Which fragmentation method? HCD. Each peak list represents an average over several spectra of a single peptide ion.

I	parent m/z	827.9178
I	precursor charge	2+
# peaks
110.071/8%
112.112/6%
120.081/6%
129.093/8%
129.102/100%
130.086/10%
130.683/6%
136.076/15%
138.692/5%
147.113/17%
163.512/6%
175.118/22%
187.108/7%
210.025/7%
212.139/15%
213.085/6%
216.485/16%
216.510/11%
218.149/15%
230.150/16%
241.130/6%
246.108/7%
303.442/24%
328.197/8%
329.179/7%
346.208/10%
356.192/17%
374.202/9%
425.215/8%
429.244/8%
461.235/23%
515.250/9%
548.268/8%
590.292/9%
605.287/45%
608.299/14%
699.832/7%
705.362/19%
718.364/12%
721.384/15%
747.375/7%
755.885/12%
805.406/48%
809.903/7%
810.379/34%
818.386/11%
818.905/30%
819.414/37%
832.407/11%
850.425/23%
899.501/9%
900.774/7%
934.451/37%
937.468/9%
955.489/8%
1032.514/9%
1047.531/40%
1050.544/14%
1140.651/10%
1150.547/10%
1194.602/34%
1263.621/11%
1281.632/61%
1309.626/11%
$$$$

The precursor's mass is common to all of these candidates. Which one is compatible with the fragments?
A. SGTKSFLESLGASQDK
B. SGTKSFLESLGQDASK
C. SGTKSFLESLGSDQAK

Candidate C: SGTKSFLESLGSDQAK.

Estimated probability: 0.99
Matched peaks: [(120.081, "imm F"), (129.102, "y1-H2O"), (130.086, "y1-NH3"), (147.113, "y1"), (212.139, "TK-H2O internal"), (218.149, "y2"), (230.150, "TK internal"), (246.108, "b3"), (328.197, "y3-H2O"), (329.179, "y3-NH3"), (346.208, "y3"), (356.192, "b4-H2O"), (374.202, "b4"), (461.235, "b5"), (548.268, "y5"), (590.292, "b6-H2O"), (605.287, "y6"), (608.299, "b6"), (705.362, "y13²⁺"), (718.364, "y7"), (721.384, "b7"), (747.375, "y14-NH3²⁺"), (755.885, "y14²⁺"), (805.406, "y8"), (818.905, "precursor-H2O²⁺"), (819.414, "precursor-NH3²⁺"), (832.407, "b8-H2O"), (850.425, "b8"), (934.451, "y9"), (937.468, "b9"), (1047.531, "y10"), (1050.544, "b10"), (1194.602, "b12"), (1263.621, "y12-H2O"), (1281.632, "y12"), (1309.626, "b13")]